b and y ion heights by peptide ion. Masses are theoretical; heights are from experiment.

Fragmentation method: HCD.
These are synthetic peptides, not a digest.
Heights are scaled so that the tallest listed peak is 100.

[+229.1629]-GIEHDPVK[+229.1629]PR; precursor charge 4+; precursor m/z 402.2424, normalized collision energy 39
413.279 = 100 = y5++
529.318 = 61 = b3
400.276 = 29 = b2
287.192 = 17 = b1
391.206 = 16 = b5++
333.692 = 15 = b4++
175.119 = 12 = y1
272.172 = 8 = y2
364.753 = 7 = y4++
315.218 = 3 = y3++
470.793 = 3 = y6++
275.855 = 2 = y5+++
728.498 = 2 = y4
629.430 = 1 = y3
825.551 = 1 = y5

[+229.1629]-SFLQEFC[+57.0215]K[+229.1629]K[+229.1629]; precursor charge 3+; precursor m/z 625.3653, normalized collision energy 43
317.202 = 100 = b1
464.271 = 80 = b2
376.276 = 73 = y1
577.355 = 44 = b3
705.413 = 32 = b4
834.456 = 32 = b5
520.820 = 24 = y4++
447.286 = 14 = y3++
649.371 = 12 = y6++
705.913 = 12 = y7++
367.270 = 11 = y2++
585.341 = 11 = y5++
779.447 = 11 = y8++
893.564 = 10 = y3
981.524 = 10 = b6
1040.633 = 7 = y4
733.534 = 6 = y2
1141.555 = 6 = b7
1169.675 = 6 = y5
749.910 = 4 = b8++
1297.734 = 3 = y6

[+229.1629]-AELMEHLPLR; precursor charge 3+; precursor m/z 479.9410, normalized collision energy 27
470.742 = 100 = b6++
385.256 = 75 = y3
498.340 = 38 = y4
803.417 = 33 = b5
318.203 = 31 = y5++
527.284 = 25 = b7++
543.334 = 23 = b3
635.399 = 17 = y5
674.374 = 15 = b4
175.119 = 10 = y1
430.250 = 10 = b2
382.724 = 6 = y6++
764.441 = 6 = y6
504.787 = 5 = y8++
632.352 = 3 = b9++
940.476 = 2 = b6
575.810 = 1 = b8++
895.482 = 1 = y7

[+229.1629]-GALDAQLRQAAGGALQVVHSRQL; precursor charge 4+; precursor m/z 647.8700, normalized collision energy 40
755.420 = 100 = b14++
719.902 = 73 = b13++
640.353 = 55 = y5
739.421 = 40 = y6
811.962 = 35 = b15++
503.294 = 30 = y4
875.992 = 29 = b16++
838.489 = 27 = y7
586.340 = 21 = b4
320.680 = 20 = y5++
966.548 = 13 = y8
627.362 = 11 = b10++
691.391 = 9 = b12++
925.526 = 8 = b17++
370.214 = 6 = y6++
662.880 = 6 = b11++
785.435 = 6 = b6
591.843 = 5 = b9++
416.262 = 4 = y3
471.313 = 4 = b3
527.814 = 4 = b8++
132.102 = 3 = y1
358.229 = 3 = b2
287.192 = 2 = b1

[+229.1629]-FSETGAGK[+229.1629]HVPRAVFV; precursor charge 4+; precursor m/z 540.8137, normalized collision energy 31
458.591 = 100 = b9+++
688.414 = 79 = y6
491.614 = 41 = b10+++
618.853 = 38 = b8++
681.723 = 38 = b15+++
632.700 = 34 = b14+++
593.313 = 24 = b3
669.914 = 17 = y10++
733.943 = 17 = y12++
523.314 = 14 = y13+++
687.383 = 14 = b9++
118.086 = 10 = y1
751.382 = 10 = b5
265.155 = 7 = y2
462.774 = 7 = y8++
464.271 = 7 = b2
599.677 = 7 = b13+++
705.433 = 7 = y11++
784.467 = 7 = y13++
787.482 = 7 = y7
489.631 = 3 = y12+++
694.361 = 3 = b4
924.541 = 3 = y8

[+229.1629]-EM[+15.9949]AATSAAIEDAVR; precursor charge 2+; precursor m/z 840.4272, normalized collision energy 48
175.119 = 100 = y1
345.224 = 94 = y3
359.213 = 57 = b1
460.251 = 20 = y4
931.484 = 11 = y9
274.187 = 10 = y2
577.285 = 8 = b3
844.452 = 8 = y8
506.248 = 5 = b2
773.415 = 5 = y7
589.294 = 4 = y5
648.322 = 4 = b4
1174.606 = 4 = y12
702.378 = 3 = y6
749.370 = 3 = b5
836.402 = 2 = b6
907.439 = 2 = b7
978.476 = 2 = b8
1032.532 = 2 = y10
1103.569 = 2 = y11

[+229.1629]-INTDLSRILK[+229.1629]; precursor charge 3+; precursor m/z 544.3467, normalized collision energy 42
673.372 = 100 = b4
479.834 = 99 = y6++
489.360 = 67 = y2
376.276 = 61 = y1
602.444 = 36 = y3
343.254 = 28 = b1
644.893 = 20 = y9++
515.298 = 18 = b7++
457.297 = 17 = b2
558.345 = 14 = b3
786.456 = 14 = b5
873.488 = 7 = b6
379.776 = 4 = y4++
423.292 = 4 = y5++
537.348 = 4 = y7++
587.871 = 4 = y8++
628.382 = 4 = b9++
571.840 = 3 = b8++
1073.688 = 2 = y7
1288.779 = 2 = y9

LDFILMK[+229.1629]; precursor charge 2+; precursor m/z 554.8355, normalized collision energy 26
620.400 = 100 = y3
507.316 = 89 = y2
376.187 = 68 = b3
376.276 = 39 = y1
489.271 = 29 = b4
733.484 = 19 = y4
229.118 = 12 = b2
602.355 = 7 = b5
880.553 = 4 = y5
440.780 = 3 = y5++
367.246 = 2 = y4++

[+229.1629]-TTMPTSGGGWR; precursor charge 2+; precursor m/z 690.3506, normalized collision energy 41
175.119 = 100 = y1
432.266 = 74 = b2
563.306 = 68 = b3
817.395 = 63 = y8
331.218 = 52 = b1
1049.483 = 23 = y10
948.436 = 21 = y9
1019.503 = 17 = b9
532.263 = 13 = y5
619.295 = 13 = y6
761.406 = 11 = b5
962.481 = 10 = b8
720.342 = 8 = y7
475.241 = 7 = y4
361.198 = 6 = y2
905.460 = 6 = b7
848.439 = 5 = b6
418.220 = 4 = y3

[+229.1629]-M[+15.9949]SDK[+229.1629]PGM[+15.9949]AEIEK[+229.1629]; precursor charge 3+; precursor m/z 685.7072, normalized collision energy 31
738.928 = 100 = y9++
579.265 = 50 = b3
618.402 = 27 = y3
376.276 = 25 = y1
468.765 = 23 = b4++
505.318 = 22 = y2
839.958 = 22 = y11++
818.482 = 21 = y5
796.442 = 18 = y10++
747.445 = 16 = y4
719.360 = 15 = b9++
1119.592 = 13 = y8
377.206 = 9 = b1
560.299 = 9 = y8++
775.902 = 8 = b10++
654.838 = 7 = b8++
936.522 = 6 = b4
545.802 = 5 = b6++
1022.539 = 4 = y7
517.291 = 3 = b5++
464.238 = 2 = b2

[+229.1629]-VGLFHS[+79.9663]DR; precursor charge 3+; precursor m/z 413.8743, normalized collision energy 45
386.260 = 100 = b2
175.119 = 42 = y1
499.344 = 29 = b3
329.239 = 27 = b1
290.146 = 12 = y2
297.605 = 3 = y4++
646.413 = 3 = b4